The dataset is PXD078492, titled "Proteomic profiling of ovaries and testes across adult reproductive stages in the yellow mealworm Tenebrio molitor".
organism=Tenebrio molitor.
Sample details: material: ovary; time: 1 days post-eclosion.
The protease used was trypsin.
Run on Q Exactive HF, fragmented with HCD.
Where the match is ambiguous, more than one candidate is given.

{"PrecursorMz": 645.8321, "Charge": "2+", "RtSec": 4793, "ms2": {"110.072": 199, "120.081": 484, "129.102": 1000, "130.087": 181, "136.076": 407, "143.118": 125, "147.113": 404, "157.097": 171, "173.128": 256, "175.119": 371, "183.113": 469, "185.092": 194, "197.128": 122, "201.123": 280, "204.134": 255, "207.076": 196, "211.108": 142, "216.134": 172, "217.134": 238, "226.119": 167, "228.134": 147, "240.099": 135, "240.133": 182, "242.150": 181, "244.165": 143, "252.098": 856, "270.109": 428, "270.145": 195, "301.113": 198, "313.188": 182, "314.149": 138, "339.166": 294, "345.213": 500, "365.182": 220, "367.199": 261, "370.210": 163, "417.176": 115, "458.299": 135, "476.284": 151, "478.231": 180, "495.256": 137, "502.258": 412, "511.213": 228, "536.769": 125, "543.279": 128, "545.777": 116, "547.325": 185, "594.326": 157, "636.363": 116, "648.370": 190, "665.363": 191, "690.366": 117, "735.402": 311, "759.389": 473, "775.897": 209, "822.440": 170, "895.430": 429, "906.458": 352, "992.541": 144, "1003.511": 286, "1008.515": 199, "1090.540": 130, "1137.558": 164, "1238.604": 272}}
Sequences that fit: {"LSSPFGDELPTK": "firm"}
Elemental formula: C58H91N13O20
Explained intensity: 39%
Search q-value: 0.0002
From protein: Citrate hydro-lyase (GEV33_003536, A0A8J6HPP6)
Location: 491-502
Identified fragments: y(1)-H2O+ 129.102 | y(3)+ 345.213 | imm. F 120.081 | y(7)+ 759.389 | b(2)-H2O+ 183.113 | y(9)++ 502.258 | y(1)+ 147.113 | y(8)+ 906.458 | y(9)+ 1003.511 | b(2)+ 201.123 | b(4)-H2O+ 367.199 | a(2)+ 173.128 | b(3)-H2O+ 270.145 | y(1)-NH3+ 130.087 | y(4)+ 458.299 | y(10)+ 1090.540 | y(10)-H2O++ 536.769 | y(10)++ 545.777 | internal PFGD 417.176